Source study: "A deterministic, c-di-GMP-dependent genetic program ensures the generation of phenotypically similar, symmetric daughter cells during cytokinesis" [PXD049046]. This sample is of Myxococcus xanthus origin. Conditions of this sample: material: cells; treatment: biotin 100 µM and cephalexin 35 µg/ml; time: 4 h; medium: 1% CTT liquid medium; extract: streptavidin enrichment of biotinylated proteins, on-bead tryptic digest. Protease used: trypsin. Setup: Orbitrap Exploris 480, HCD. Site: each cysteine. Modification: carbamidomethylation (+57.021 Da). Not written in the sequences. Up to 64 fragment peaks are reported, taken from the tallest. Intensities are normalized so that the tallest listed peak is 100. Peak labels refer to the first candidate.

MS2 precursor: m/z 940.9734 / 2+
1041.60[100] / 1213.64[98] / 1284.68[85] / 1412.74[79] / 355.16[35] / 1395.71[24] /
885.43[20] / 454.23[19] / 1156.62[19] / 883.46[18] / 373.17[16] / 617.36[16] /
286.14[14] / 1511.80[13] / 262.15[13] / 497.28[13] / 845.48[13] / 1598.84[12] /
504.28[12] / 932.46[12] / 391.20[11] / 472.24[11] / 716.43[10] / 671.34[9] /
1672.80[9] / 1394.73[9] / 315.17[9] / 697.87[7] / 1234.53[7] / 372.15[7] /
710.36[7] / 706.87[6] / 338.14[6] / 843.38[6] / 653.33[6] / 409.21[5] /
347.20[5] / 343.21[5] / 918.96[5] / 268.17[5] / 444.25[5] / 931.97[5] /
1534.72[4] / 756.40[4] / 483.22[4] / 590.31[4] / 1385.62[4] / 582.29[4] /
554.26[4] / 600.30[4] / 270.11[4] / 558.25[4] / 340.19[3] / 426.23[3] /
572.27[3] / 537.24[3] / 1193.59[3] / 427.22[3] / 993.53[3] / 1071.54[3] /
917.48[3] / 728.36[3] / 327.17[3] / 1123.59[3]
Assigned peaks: b_3-H2O = 270.11; y_3 = 347.20; b_5-H2O = 454.23; b_5 = 472.24; y_8++ = 497.28; y_10++ = 590.31; y_16++ = 883.46; p-H2O++ = 931.97; p-NH3++ = 932.46; y_8 = 993.53; b_14 = 1534.72
Potential peptides:
1. DTALATEADRLFTEATR (prob. 90%)
Modified residues: none; Calculated mass: 1879.9276 Da; Cleavages seen: 5 of 16; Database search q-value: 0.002; Protein's organism: Myxococcus xanthus; Order not shown by the fragments: T2-A5, T6-E7, A8-D9, R10-E14, A15-R17